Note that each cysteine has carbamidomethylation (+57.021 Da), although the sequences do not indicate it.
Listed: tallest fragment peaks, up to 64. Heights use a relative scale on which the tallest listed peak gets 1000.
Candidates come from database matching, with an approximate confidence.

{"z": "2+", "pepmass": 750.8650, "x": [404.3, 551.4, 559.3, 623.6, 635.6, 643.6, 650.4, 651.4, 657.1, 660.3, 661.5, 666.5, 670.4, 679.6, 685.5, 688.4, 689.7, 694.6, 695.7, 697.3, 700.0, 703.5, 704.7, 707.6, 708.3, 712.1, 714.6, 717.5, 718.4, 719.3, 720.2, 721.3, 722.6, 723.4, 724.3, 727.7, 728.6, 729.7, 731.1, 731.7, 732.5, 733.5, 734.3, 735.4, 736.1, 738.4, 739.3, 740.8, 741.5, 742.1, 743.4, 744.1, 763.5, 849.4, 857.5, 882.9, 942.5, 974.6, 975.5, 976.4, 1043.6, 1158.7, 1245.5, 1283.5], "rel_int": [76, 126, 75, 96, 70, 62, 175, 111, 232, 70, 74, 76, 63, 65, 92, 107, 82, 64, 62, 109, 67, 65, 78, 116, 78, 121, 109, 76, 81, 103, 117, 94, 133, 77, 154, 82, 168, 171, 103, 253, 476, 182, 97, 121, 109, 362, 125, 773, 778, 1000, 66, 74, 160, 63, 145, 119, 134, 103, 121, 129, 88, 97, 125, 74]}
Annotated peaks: p-H2O^2 at 742.1, y8 at 942.5, y11 at 1245.5, y13^2 at 707.6, y10 at 1158.7, y11^2 at 623.6, y9 at 1043.6, y6 at 666.5, b6 at 559.3
Likeliest peptide: SPASDTYIVFGEAK[Oxidation]
Probability: 0.98
Other contenders: nothing close
Mods: oxidation on K14 | Elemental formula: C67H101N15O24 | Monoisotopic mass: 1499.7144 Da | Precursor mass error: +0.7 ppm | Share of listed intensity explained: 19% | Bond coverage: 6 of 13 | From protein: Nascent polypeptide-associated complex subunit alpha (NACA, Q13765) | Protein's organism: Homo sapiens | Precursor neutral mass: 1499.715 Da | Order not fixed by the main ion series: P2-A3, Y7-I8, V9-K14

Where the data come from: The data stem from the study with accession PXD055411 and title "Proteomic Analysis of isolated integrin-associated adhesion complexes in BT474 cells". Sample organism: Homo sapiens. The sample: strain: BT474; material: isolated integrin-associated adhesion complexes. The instrument in this experiment was LTQ FT. Fragment masses are of low resolution, good to about 0.5 m/z.